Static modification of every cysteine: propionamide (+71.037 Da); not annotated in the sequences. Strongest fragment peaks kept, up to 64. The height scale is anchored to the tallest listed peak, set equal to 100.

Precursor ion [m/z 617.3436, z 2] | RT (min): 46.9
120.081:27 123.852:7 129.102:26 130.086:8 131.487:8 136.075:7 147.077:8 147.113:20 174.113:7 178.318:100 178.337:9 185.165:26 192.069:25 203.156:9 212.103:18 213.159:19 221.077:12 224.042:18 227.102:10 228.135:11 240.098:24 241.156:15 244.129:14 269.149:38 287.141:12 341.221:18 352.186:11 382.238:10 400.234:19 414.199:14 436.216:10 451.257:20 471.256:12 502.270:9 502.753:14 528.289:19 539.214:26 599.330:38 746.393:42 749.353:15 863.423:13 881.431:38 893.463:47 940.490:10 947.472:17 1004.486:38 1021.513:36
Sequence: IVQFFAQRPQ
Assignment confidence: 99%
Could also be: none
Modified residues: none | Error: +4.9 ppm | Intensity explained: 42% | Bond coverage: 8 of 9 | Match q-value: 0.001 | Neutral mass: 1232.673 Da | Stretches of unproven order: I1-V2
Peak annotations:
120.081 27 imm. F
123.852 7 ?
129.102 26 ?
130.086 8 ?
131.487 8 ?
136.075 7 ?
147.077 8 y1
147.113 20 ?
174.113 7 ?
178.318 100 ?
178.337 9 ?
185.165 26 a2
192.069 25 ?
203.156 9 ?
212.103 18 ?
213.159 19 b2
221.077 12 ?
224.042 18 ?
227.102 10 y2-NH3
228.135 11 internal-VQ
240.098 24 ?
241.156 15 ?
244.129 14 y2
269.149 38 ?
287.141 12 ?
341.221 18 b3
352.186 11 ?
382.238 10 ?
400.234 19 y3
414.199 14 ?
436.216 10 ?
451.257 20 ?
471.256 12 b4-NH3
502.270 9 ?
502.753 14 y8-NH3²⁺
528.289 19 y4
539.214 26 ?
599.330 38 y5
746.393 42 y6
749.353 15 ?
863.423 13 ?
881.431 38 ?
893.463 47 y7
940.490 10 ?
947.472 17 ?
1004.486 38 y8-NH3
1021.513 36 y8

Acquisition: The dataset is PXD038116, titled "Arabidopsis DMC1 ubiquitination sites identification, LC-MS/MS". Sample conditions: organism: Arabidopsis thaliana; material: recombinant DMC1 protein purified from Escherichia coli; treatment: in vitro ubiquitination assay. The proteins had been digested by trypsin. The data come from Orbitrap Fusion Lumos.